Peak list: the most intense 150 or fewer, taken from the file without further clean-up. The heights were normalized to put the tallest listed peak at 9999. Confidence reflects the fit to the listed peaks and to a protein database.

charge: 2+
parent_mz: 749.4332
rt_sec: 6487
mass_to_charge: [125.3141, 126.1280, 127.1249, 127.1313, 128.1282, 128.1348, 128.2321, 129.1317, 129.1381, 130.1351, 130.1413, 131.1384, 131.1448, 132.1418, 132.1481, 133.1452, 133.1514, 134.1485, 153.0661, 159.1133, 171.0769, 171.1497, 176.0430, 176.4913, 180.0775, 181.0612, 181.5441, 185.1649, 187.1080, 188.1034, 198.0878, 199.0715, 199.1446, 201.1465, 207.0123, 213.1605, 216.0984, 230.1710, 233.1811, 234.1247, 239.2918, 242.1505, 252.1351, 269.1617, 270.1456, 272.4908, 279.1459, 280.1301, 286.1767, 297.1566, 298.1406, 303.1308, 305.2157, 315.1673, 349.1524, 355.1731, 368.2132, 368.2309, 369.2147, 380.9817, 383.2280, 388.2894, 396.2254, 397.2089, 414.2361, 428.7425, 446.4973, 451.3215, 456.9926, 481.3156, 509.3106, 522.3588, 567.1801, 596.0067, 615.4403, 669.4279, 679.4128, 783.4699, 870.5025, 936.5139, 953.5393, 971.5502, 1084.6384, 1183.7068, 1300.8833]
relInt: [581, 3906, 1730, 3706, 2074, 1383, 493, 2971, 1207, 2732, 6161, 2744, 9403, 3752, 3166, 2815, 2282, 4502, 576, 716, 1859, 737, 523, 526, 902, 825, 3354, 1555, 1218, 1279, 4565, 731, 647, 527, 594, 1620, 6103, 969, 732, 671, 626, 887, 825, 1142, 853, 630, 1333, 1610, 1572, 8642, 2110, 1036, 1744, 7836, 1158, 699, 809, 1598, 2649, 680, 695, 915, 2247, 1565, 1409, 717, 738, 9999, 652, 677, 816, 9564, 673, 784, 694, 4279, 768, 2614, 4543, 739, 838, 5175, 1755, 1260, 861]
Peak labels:
m/z 126.1280: tag reporter
m/z 127.1249: tag reporter
m/z 127.1313: tag reporter
m/z 128.1282: tag reporter
m/z 128.1348: tag reporter
m/z 129.1317: tag reporter
m/z 129.1381: tag reporter
m/z 130.1351: tag reporter
m/z 130.1413: tag reporter
m/z 131.1384: tag reporter
m/z 131.1448: tag reporter
m/z 132.1418: tag reporter
m/z 132.1481: tag reporter
m/z 133.1452: tag reporter
m/z 133.1514: tag reporter
m/z 134.1485: tag reporter
m/z 159.1133: int SV-CO
m/z 171.1497: int VV-CO
m/z 185.1649: int VL-CO
m/z 187.1080: int SV
m/z 188.1034: a2
m/z 198.0878: b2-H2O
m/z 199.0715: b2-NH3
m/z 199.1446: int VV
m/z 213.1605: int VL
m/z 216.0984: b2
m/z 286.1767: int SVV
m/z 297.1566: b3-H2O
m/z 298.1406: b3-NH3
m/z 303.1308: int TSN
m/z 305.2157: cleaved tag
m/z 315.1673: b3
m/z 349.1524: int SNF
m/z 396.2254: b4-H2O
m/z 397.2089: b4-NH3
m/z 414.2361: b4
m/z 451.3215: y1
m/z 509.3106: b5-H2O
m/z 522.3588: y2
m/z 669.4279: y3
m/z 783.4699: y4
m/z 870.5025: y5
m/z 953.5393: y6-H2O
m/z 971.5502: y6
m/z 1084.6384: y7
m/z 1183.7068: y8
Leading candidate: QSVVLTSNFAK[TMTpro]
Confidence: 0.99
Monoisotopic mass: 1496.8523 Da
Precursor mass error: -0.3 ppm
Matched intensity: 80%
Backbone bonds with an ion: 9 of 10
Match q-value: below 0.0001
Protein: Disintegrin and metalloproteinase domain-containing protein 11 (Adam11, Q9R1V4)
Position in protein: 261-271
Order not fixed by the main ion series: Q1-S2

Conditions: organism=Mus musculus. Experimental condition: strain: Ts65Dn x B6C3F1 offspring; material: cerebral cortex synaptic fraction; extract: Triton-insoluble synaptic fraction. Proteolysis was carried out with trypsin. What were the spectra measured on? Orbitrap Fusion.